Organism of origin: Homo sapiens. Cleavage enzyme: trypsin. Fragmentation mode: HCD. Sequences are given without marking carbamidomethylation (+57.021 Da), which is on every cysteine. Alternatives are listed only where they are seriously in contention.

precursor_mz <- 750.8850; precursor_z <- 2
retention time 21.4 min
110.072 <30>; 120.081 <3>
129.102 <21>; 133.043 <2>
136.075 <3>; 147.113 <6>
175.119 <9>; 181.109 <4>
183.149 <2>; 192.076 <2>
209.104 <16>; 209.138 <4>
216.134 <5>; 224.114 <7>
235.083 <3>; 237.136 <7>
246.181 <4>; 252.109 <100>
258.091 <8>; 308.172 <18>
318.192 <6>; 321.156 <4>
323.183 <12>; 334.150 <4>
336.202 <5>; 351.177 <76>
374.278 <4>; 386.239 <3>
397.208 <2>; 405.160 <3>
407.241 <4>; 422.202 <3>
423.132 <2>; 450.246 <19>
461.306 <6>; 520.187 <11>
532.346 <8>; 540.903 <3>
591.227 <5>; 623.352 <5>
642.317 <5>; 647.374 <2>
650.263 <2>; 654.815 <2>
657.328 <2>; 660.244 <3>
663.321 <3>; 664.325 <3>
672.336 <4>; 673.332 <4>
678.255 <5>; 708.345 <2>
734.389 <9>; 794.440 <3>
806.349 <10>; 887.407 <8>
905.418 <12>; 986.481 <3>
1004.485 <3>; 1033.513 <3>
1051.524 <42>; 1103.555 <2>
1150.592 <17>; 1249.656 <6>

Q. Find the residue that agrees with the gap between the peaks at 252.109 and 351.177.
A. Measured gap 99.068 versus residue mass 99.068: a match to valine (V).

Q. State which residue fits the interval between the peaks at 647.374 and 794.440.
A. The match is phenylalanine (F): gap 147.066, residue mass 147.068.

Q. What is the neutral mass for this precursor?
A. Result 1499.755 Da; calc: (m/z − 1.00728) × 2.

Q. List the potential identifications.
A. [Carbamyl]-AHVVPCFDASKVK
Assignment confidence: very strong, 99%
Other contenders: none close

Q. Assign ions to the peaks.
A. 110.072 (immonium H); 120.081 (immonium F); 129.102 (y1-H2O); 133.043 (immonium C(cam)); 147.113 (y1); 209.138 (internal HV-CO); 216.134 (internal SK); 224.114 (a2); 237.136 (internal HV); 246.181 (y2); 252.109 (b2); 258.091 (internal PC); 323.183 (a3); 336.202 (internal HVV); 351.177 (b3); 374.278 (y3); 386.239 (internal ASKV); 405.160 (internal PCF); 423.132 (internal CFD); 450.246 (b4); 461.306 (y4); 520.187 (internal PCFD); 532.346 (y5); 591.227 (internal PCFDA); 647.374 (y6); 678.255 (internal PCFDAS); 794.440 (y7); 1033.513 (y9-H2O); 1051.524 (y9); 1150.592 (y10); 1249.656 (y11)

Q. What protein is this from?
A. Filamin-A (FLNA, P21333), residues 1152 to 1164.

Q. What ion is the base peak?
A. The ion b2 gives the peak at m/z 252.109; it corresponds to the first 2 residues (AH), charge 1+.

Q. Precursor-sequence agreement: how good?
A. Theoretical m/z = 750.8850, thus error = 0.0 ppm.